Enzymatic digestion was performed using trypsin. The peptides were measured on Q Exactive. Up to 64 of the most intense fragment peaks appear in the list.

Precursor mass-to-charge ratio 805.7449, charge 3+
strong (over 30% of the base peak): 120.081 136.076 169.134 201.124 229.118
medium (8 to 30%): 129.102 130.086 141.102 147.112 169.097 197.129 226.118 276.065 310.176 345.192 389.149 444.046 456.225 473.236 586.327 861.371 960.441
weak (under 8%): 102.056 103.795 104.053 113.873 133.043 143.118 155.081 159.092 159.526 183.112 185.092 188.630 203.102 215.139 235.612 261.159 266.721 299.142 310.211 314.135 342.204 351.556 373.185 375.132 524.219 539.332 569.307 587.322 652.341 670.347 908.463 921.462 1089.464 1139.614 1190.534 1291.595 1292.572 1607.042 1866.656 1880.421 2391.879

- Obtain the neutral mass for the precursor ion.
  Take the m/z, subtract 1.00728, multiply what remains by 3, and you get 2414.213 Da.

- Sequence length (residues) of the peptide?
  21 residues long.

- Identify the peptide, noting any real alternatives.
  1. VELPVPAGFTLTTEVC[Carbamidomethyl]DLYYK, probability 0.99

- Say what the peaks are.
  m/z 102.056: imm(E)
m/z 120.081: imm(F)
m/z 129.102: y1-18
m/z 130.086: y1-17
m/z 133.043: imm(C(cam))
m/z 136.076: imm(Y)
m/z 141.102: PA-28 internal
m/z 147.112: y1
m/z 169.097: PA internal
m/z 169.134: PV-28 internal
m/z 185.092: TT-18 internal
m/z 197.129: PV internal
m/z 201.124: a2
m/z 203.102: TT internal
m/z 215.139: TL internal
m/z 226.118: PAG internal
m/z 229.118: b2
m/z 276.065: C[Carbamidomethyl]D internal
m/z 310.176: y2
m/z 310.211: LPV internal
m/z 342.204: b3
m/z 373.185: PAGF internal
m/z 375.132: VC[Carbamidomethyl]D internal
m/z 389.149: EVC[Carbamidomethyl] internal
m/z 473.236: y3
m/z 569.307: y4-17
m/z 586.327: y4
m/z 587.322: PAGFTL internal
m/z 861.371: y6
m/z 960.441: y7
m/z 1190.534: y9
m/z 1291.595: y10

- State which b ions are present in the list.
  b2 and b3.

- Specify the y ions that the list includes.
  y1, y2, y3, y4, y6, y7, y9 and y10.

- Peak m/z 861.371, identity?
  You are looking at y6 at m/z 861.371, which corresponds to the last 6 residues (CDLYYK), charge 1+.